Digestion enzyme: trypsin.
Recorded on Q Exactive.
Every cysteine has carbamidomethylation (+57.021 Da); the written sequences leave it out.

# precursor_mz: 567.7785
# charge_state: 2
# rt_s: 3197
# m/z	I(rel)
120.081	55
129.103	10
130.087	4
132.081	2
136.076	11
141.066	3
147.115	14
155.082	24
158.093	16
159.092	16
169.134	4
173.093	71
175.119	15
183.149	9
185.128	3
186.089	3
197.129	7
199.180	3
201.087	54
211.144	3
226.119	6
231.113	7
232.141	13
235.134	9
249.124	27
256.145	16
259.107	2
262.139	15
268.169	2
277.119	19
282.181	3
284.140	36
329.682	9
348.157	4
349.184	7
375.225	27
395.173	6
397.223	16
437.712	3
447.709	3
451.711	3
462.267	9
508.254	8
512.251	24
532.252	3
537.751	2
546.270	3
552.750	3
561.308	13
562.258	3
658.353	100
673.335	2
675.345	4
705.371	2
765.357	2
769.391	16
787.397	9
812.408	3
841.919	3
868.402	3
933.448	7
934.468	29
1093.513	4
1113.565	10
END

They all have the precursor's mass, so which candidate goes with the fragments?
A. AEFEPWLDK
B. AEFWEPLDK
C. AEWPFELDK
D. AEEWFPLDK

Chosen: A (AEFEPWLDK). The counts of b and y ions that match are 11 for A, 8 for B, 6 for C and 6 for D.

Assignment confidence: confident
Fragment ions:
| m/z | ion |
|---|---|
| 147.115 | y1+ +K |
| 262.139 | y2+ +D |
| 375.225 | y3+ +L |
| 561.308 | y4+ +W |
| 658.353 | y5+ +P |
| 329.682 | y5++ |
| 787.397 | y6+ +E |
| 934.468 | y7+ +F |
| 532.252 | y8++ +E |
| 201.087 | b2+ +AE |
| 348.157 | b3+ +F |
| 129.103 | y1-H2O+ |
| 130.087 | y1-NH3+ |
| 769.391 | y6-H2O+ |
| 173.093 | a2+ |
| 249.124 | int(EF-CO) |
| 256.145 | int(PW-CO) |
| 259.107 | int(EF-H2O) |
| 277.119 | int(EF) |
| 284.140 | int(PW) |
| 397.223 | int(PWL) |
| 512.251 | int(PWLD) |
| 120.081 | immonium F |
| 159.092 | immonium W |